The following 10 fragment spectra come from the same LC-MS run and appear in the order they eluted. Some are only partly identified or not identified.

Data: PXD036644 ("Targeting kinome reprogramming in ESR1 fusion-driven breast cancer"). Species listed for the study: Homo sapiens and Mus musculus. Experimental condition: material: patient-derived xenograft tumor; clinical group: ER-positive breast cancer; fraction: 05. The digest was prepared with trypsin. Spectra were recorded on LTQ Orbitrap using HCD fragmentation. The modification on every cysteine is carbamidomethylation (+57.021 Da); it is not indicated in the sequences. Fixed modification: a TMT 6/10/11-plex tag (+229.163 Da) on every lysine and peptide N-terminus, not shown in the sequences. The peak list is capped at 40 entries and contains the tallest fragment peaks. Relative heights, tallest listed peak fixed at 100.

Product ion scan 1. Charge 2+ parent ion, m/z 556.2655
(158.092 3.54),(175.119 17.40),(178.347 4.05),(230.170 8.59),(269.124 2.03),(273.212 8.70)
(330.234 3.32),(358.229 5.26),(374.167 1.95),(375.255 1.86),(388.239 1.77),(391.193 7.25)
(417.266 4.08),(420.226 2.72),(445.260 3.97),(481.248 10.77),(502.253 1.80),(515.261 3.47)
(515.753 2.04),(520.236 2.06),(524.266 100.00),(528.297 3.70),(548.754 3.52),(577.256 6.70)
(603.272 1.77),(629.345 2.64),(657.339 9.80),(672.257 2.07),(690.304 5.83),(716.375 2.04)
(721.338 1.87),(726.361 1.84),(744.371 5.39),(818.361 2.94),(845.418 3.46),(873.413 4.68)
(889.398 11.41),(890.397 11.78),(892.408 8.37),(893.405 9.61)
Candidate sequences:
  QSM(+15.99)ESER (confident)
Explained intensity: 64%
Backbone bonds with an ion: 5 of 6
Peaks accounted for:
* 175.119 = y1
* 391.193 = y3
* 520.236 = y4
* 358.229 = b1
* 445.260 = b2
* 721.338 = b4
* 158.092 = y1-NH3
* 374.167 = y3-NH3
* 603.272 = y5-CH4SO
* 690.304 = y6-CH4SO
* 528.297 = b3-CH4SO
* 657.339 = b4-CH4SO
* 744.371 = b5-CH4SO
* 873.413 = b6-CH4SO
* 330.234 = a1
* 417.266 = a2
* 524.266 = precursor-CH4SO 2+
* 230.170 = cleaved tag

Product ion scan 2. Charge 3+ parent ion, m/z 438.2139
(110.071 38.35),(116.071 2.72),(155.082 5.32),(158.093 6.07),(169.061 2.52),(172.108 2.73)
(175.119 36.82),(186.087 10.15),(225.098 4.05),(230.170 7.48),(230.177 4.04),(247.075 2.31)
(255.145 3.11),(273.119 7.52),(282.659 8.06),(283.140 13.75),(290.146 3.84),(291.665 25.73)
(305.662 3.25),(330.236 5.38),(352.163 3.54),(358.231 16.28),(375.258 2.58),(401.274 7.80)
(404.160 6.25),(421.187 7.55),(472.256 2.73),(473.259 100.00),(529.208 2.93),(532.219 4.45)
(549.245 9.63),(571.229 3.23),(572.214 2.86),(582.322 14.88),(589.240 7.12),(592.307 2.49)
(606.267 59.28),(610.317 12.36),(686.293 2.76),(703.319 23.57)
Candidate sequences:
  QDHPGQMDR (confident)
Explained intensity: 85%
Backbone bonds with an ion: 8 of 8
Protein: E3 ubiquitin-protein ligase RNF213 (RNF213, Q63HN8)
Protein's organism: Homo sapiens
Peaks accounted for:
* 175.119 = y1
* 290.146 = y2
* 421.187 = y3
* 549.245 = y4
* 606.267 = y5
* 703.319 = y6
* 352.163 = y6 2+
* 358.231 = b1
* 473.259 = b2
* 610.317 = b3
* 305.662 = b3 2+
* 158.093 = y1-NH3
* 273.119 = y2-NH3
* 404.160 = y3-NH3
* 532.219 = y4-NH3
* 589.240 = y5-NH3
* 686.293 = y6-NH3
* 592.307 = b3-H2O
* 330.236 = a1
* 582.322 = a3
* 155.082 = internal-PG
* 186.087 = internal-GQ
* 247.075 = internal-MD
* 283.140 = internal-PGQ
* 529.208 = internal-PGQMD
* 110.071 = imm(H)
* 230.170 = cleaved tag

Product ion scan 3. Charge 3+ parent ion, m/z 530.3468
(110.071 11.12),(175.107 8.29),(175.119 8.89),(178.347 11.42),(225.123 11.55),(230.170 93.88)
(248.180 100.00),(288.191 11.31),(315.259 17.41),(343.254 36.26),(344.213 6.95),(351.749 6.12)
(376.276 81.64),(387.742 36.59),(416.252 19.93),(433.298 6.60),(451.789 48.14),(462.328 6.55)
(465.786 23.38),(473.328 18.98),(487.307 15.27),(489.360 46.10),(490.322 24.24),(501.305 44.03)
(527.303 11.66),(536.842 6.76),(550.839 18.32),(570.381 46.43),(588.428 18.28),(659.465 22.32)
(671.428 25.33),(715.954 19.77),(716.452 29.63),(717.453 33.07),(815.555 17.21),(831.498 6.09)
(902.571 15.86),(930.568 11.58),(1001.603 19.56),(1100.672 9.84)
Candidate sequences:
  KTGNAAVIK (possible)
Peaks accounted for:
* 376.276 = y1
* 489.360 = y2
* 588.428 = y3
* 659.465 = y4
* 930.568 = b5
* 465.786 = b5 2+
* 1001.603 = b6
* 501.305 = b6 2+
* 1100.672 = b7
* 550.839 = b7 2+
* 902.571 = a5
* 230.170 = cleaved tag

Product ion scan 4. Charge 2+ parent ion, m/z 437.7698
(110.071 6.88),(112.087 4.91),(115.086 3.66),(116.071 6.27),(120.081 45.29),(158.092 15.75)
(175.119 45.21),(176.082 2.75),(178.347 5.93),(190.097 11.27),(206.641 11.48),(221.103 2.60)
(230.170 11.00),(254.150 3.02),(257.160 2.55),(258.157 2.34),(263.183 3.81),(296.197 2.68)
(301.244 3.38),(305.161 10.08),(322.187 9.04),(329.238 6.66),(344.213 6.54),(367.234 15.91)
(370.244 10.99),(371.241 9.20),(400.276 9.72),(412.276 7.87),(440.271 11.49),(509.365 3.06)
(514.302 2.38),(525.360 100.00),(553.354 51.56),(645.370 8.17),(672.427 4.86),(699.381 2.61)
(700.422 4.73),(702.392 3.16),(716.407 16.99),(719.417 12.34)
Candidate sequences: none found

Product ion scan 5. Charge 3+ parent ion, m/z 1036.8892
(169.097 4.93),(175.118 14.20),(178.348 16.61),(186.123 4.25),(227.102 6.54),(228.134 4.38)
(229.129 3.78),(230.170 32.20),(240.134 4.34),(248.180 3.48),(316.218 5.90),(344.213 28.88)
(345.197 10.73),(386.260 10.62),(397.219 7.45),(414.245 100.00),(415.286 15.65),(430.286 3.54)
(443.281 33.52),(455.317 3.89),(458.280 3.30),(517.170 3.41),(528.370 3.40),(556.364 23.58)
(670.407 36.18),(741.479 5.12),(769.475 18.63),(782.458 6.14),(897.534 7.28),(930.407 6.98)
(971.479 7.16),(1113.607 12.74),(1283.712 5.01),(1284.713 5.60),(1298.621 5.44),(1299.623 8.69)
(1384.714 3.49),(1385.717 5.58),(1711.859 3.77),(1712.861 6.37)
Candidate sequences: no reliable match
A peptide near this m/z would explain some peaks: NVINVQTDLGIPETPKPSCGDPAAR, charge 3, m/z 1036.55; its peaks: y1 175.118, y4 414.245, b2 443.281, b3 556.364, b4 670.407, b5 769.475, b6 897.534, y9 930.407, b8 1113.607, b10 1283.712, y11 1384.714, y14 1711.859

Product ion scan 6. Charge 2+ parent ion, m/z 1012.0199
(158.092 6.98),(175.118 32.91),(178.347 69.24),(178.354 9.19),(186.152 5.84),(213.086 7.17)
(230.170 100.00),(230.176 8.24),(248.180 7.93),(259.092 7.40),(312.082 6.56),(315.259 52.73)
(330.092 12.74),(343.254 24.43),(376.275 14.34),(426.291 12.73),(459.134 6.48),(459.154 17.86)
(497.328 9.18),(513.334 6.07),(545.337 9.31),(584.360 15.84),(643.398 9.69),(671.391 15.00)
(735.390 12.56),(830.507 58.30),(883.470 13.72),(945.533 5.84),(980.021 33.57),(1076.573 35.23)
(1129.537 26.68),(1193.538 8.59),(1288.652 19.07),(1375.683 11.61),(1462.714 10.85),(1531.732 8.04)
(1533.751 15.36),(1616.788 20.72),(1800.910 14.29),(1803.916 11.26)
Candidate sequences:
  IM(+15.99)ASSPDMDLATVSALR (confident)
Explained intensity: 74%
Backbone bonds with an ion: 10 of 16
Protein: Pyrroline-5-carboxylate reductase 1, mitochondrial (PYCR1, P32322)
Protein's organism: Homo sapiens
Peaks accounted for:
* 175.118 = y1
* 545.337 = y5
* 830.507 = y8
* 945.533 = y9
* 1076.573 = y10
* 1288.652 = y12
* 1375.683 = y13
* 1462.714 = y14
* 1533.751 = y15
* 343.254 = b1
* 735.390 = b5
* 1193.538 = b9
* 158.092 = y1-NH3
* 1616.788 = y16-CH4SO
* 426.291 = b2-CH4SO
* 497.328 = b3-CH4SO
* 584.360 = b4-CH4SO
* 671.391 = b5-CH4SO
* 883.470 = b7-CH4SO
* 1129.537 = b9-CH4SO
* 315.259 = a1
* 980.021 = precursor-CH4SO 2+
* 459.154 = internal-PDMD
* 230.170 = cleaved tag

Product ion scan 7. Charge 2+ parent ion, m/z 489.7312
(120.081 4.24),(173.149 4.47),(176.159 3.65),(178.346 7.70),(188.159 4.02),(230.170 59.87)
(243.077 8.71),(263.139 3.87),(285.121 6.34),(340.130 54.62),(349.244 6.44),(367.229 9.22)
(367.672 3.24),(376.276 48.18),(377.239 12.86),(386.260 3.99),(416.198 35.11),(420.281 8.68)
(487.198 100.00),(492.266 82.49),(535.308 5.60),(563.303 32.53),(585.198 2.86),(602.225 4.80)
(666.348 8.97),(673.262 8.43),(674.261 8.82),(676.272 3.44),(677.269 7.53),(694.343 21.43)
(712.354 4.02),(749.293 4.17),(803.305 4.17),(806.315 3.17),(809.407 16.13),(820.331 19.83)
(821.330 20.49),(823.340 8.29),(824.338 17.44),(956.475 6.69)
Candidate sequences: none found

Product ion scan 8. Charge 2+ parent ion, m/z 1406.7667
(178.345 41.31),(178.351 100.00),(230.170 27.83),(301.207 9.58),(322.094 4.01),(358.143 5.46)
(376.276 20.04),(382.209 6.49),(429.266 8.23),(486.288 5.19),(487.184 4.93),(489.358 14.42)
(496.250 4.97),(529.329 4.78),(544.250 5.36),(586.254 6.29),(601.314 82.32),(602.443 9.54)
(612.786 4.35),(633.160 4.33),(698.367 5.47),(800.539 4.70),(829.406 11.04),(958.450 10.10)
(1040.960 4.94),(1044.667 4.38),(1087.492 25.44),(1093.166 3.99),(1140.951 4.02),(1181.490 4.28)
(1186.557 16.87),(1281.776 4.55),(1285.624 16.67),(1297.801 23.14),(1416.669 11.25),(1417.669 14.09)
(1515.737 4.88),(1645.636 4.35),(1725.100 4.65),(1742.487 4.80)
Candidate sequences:
  AQGDPMEEVVMVPGVQNSLLLK (confident)
Explained intensity: 63%
Backbone bonds with an ion: 16 of 21
Protein: Collagen alpha-1(XIV) chain (Col14a1, B7ZNH7)
Protein's organism: Mus musculus
Peaks accounted for:
* 376.276 = y1
* 489.358 = y2
* 602.443 = y3
* 1044.667 = y7
* 1297.801 = y10
* 301.207 = b1
* 429.266 = b2
* 486.288 = b3
* 601.314 = b4
* 698.367 = b5
* 829.406 = b6
* 958.450 = b7
* 1087.492 = b8
* 1186.557 = b9
* 1285.624 = b10
* 1416.669 = b11
* 1515.737 = b12
* 358.143 = internal-PME
* 382.209 = internal-PGVQ
* 487.184 = internal-PMEE
* 496.250 = internal-PGVQN
* 586.254 = internal-PMEEV
* 230.170 = cleaved tag
* 1417.669 = b11 13C

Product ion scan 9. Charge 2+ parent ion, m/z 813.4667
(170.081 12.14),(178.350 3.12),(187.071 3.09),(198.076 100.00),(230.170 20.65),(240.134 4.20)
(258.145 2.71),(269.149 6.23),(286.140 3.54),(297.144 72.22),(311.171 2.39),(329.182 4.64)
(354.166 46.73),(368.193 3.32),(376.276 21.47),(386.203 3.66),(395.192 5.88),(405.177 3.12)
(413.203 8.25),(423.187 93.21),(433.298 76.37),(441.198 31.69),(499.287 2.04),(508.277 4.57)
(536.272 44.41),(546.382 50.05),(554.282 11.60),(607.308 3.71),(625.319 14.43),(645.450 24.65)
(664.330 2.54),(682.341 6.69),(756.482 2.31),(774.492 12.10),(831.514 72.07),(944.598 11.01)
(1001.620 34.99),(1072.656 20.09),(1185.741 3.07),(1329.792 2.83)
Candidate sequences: no confident match

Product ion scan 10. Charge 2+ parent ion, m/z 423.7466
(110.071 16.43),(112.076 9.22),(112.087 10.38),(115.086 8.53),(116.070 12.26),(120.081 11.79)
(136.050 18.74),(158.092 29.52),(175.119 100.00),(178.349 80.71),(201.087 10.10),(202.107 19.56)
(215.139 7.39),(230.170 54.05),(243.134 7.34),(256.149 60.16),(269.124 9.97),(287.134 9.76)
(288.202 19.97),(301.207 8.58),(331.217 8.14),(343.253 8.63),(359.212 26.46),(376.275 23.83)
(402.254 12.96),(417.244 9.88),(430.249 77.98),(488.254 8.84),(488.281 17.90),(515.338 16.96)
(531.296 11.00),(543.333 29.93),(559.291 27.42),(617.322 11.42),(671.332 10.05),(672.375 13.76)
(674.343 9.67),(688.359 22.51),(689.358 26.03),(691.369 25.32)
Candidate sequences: unidentified